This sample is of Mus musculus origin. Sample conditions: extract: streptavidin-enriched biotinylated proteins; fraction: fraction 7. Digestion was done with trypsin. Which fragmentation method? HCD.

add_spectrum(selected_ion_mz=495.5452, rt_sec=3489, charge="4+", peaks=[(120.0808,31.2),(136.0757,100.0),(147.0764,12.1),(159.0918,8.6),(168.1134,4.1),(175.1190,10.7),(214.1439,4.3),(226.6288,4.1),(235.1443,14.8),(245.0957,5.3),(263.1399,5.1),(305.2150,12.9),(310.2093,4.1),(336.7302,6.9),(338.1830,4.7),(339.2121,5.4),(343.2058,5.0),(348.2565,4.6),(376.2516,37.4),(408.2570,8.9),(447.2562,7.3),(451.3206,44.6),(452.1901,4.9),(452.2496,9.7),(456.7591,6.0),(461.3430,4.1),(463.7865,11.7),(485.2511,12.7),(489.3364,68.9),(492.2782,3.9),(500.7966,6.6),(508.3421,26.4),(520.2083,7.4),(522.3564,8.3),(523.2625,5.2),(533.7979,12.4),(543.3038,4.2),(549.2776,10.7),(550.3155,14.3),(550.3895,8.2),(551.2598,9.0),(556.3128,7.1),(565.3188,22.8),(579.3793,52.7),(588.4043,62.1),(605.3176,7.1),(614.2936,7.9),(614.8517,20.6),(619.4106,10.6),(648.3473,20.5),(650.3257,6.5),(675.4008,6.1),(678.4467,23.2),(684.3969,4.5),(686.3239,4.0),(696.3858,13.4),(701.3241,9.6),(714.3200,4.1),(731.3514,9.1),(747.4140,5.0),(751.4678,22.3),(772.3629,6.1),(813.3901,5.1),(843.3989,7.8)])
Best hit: (tmtpro)-ALVYVENAHVAGK(tmtpro)
P(correct): 99%
Could also be: nothing close
Mods: a TMTpro tag on the N-terminus and a TMTpro tag on K13 | Precursor error: +1.0 ppm | Organism: Mus musculus | Precursor neutral mass: 1978.152 Da | Cleavage: one end was not made by the enzyme | Residues the ladder does not order: N7-A8
Peak assignments: 136.0757 = immonium Y, 489.3364 = b2, 588.4043 = b3, 579.3793 = y3, 451.3206 = y1, 376.2516 = b1, 508.3421 = y2, 678.4467 = y4, 565.3188 = y8²⁺, 751.4678 = b4, 614.8517 = y9²⁺, 235.1443 = VY-CO internal, 696.3858 = y10²⁺, 305.2150 = intact tag, 408.2570 = y5²⁺, 556.3128 = y8-H2O²⁺, 500.7966 = y7²⁺, 263.1399 = VY internal, 452.1901 = ENAH internal, 348.2565 = a1, 461.3430 = a2